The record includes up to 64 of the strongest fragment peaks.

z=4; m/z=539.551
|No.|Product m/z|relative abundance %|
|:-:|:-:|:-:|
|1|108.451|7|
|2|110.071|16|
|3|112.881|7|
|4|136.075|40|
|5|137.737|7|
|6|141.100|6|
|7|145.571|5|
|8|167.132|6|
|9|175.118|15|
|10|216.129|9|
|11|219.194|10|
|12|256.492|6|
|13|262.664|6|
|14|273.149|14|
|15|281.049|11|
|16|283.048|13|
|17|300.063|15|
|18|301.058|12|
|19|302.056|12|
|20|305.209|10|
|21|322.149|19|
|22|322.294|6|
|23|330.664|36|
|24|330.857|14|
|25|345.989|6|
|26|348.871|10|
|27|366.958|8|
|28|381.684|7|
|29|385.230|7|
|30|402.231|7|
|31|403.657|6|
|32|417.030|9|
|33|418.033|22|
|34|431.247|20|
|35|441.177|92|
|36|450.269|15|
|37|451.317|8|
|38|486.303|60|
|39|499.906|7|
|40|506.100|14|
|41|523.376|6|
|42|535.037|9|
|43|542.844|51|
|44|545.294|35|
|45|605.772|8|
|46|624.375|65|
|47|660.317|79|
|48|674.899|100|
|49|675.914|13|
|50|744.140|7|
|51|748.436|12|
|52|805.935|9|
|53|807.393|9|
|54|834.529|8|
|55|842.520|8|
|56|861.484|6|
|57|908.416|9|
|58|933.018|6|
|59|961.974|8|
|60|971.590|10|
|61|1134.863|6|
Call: unknown
Neutral mass: 2154.175 Da

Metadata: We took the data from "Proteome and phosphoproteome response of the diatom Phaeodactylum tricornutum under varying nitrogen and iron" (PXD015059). This sample is of Phaeodactylum tricornutum origin. For these measurements the instrument was LTQ Orbitrap Velos.